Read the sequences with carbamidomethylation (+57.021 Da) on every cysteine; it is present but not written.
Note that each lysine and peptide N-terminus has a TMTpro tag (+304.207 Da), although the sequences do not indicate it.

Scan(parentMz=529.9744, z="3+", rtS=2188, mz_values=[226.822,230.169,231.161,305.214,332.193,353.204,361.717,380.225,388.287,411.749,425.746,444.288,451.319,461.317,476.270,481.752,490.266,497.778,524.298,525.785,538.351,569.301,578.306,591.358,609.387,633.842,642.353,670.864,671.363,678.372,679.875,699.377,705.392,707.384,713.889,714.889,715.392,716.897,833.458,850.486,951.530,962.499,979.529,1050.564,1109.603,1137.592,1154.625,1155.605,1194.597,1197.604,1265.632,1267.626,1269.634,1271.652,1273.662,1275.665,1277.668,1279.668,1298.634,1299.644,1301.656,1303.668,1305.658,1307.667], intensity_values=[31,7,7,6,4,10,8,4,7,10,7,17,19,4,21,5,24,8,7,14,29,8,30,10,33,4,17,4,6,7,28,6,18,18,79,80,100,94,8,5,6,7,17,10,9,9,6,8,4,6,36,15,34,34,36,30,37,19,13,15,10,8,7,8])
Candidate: RFNQEASK, firm, 99%
PTMs: only the fixed ones | Backbone bonds with an ion: 6 of 7 | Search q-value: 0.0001 | Source protein: Thiol peroxidase (tpx, Q6MQY7) | Residues: 66-73 | Residues whose order the peaks leave open: F2-N3
Annotation:
mz,ion
231.16,b1++
305.21,tag ion
353.20,b3-NH3++
361.72,b3++
425.75,b4++
451.32,y1+
461.32,b1+
481.75,b5-NH3++
490.27,b5++
524.30,prec-NH3+++
525.79,b6++
538.35,y2+
569.30,b7++
591.36,b2-NH3+
609.39,y3+
833.46,b4-NH3+
850.49,b4+
951.53,a5+
962.50,b5-NH3+
979.53,b5+
1050.56,b6+
1109.60,a7+
1137.59,b7+

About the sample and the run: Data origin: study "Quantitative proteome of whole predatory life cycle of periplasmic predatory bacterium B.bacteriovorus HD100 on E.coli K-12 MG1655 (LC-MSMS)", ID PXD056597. The sample is from Bdellovibrio bacteriovorus HD100. Experimental condition: strain: HD100 and K-12 MG1655; material: cell pellet; genotype: wild type; medium: Ca/HEPES buffer. The peptides come from proteins digested with trypsin. The peptides were measured on Orbitrap Fusion Lumos.